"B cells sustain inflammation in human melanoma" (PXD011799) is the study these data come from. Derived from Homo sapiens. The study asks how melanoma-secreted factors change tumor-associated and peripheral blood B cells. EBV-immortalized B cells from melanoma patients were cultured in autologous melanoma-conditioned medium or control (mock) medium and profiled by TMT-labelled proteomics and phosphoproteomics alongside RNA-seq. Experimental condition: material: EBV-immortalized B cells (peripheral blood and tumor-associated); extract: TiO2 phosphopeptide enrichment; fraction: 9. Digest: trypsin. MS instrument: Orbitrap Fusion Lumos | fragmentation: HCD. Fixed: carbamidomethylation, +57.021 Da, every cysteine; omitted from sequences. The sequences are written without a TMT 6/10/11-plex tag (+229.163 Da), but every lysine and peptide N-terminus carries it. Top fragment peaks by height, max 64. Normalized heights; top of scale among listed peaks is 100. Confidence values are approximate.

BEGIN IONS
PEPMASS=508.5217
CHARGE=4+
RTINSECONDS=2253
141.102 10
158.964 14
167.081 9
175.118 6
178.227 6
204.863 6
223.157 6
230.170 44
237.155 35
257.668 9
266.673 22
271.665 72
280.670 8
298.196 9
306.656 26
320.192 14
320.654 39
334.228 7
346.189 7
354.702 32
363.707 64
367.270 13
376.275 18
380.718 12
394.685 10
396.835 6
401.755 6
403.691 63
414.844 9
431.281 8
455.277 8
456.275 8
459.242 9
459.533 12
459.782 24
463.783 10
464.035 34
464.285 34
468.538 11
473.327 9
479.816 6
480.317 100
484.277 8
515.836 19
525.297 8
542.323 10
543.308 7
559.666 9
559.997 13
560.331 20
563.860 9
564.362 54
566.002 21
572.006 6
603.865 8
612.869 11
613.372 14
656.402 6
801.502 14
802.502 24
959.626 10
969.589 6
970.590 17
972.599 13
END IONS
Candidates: {"SRS[Phospho]PS[Phospho]PAPEKK": "confident"}
PTMs: phosphorylation on S3 and phosphorylation on S5
Error: +0.3 ppm
Bond coverage: 7 of 10
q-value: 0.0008
From protein: Serine/arginine repetitive matrix protein 1 (SRRM1, Q8IYB3)
Location: 207-217
Neutral mass: 2030.058 Da
Order taken from the database: S1-R2, P4-S5, P8-E9
Peak annotations:
480.317  y4++
271.665  b3-H3PO4++
403.691  b5-H3PO4++
564.362  y6++
230.170  intact tag
320.654  b3++
237.155  b2++
515.836  y5++
376.275  y1
320.192  b4-H3PO4++
367.270  y2++
959.626  y4
542.323  b3-H3PO4
456.275  b2-NH3